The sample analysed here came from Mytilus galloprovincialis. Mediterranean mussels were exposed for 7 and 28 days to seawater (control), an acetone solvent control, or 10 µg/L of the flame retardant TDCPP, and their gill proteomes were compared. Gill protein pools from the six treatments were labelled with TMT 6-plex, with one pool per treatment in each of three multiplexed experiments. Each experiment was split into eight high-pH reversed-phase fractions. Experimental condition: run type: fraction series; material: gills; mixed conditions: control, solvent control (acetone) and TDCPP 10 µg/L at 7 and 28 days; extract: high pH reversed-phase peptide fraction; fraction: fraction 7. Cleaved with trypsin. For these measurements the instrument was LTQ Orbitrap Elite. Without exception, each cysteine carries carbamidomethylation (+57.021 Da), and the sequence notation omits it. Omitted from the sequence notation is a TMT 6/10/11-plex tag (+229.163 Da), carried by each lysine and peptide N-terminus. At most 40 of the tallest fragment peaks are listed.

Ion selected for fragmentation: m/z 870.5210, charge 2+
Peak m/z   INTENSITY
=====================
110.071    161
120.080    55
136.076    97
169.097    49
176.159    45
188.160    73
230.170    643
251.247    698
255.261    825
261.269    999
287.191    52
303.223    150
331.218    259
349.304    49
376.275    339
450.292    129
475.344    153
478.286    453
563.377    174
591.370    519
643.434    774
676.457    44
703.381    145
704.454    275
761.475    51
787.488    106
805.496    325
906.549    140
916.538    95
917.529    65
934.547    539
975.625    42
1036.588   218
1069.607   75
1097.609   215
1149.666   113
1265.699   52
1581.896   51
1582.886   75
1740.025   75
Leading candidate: TFLLTEYPAVK
Confidence in the match: 99%
PTMs: only the fixed ones; Bond coverage: 9 of 10; Observed mass: 1739.027 Da
Assignments:
120.080,Imm-F
136.076,Imm-Y
169.097,PA internal
230.170,tag ion
303.223,a1
331.218,b1
376.275,y1
450.292,a2
475.344,y2
478.286,b2
563.377,a3
591.370,b3
643.434,y4
676.457,a4
704.454,b4
787.488,b5-H2O
805.496,b5
906.549,a6
916.538,b6-H2O
917.529,y6-H2O
934.547,b6
1036.588,y7
1069.607,a7
1097.609,b7
1149.666,y8
1265.699,b9
1740.025,prec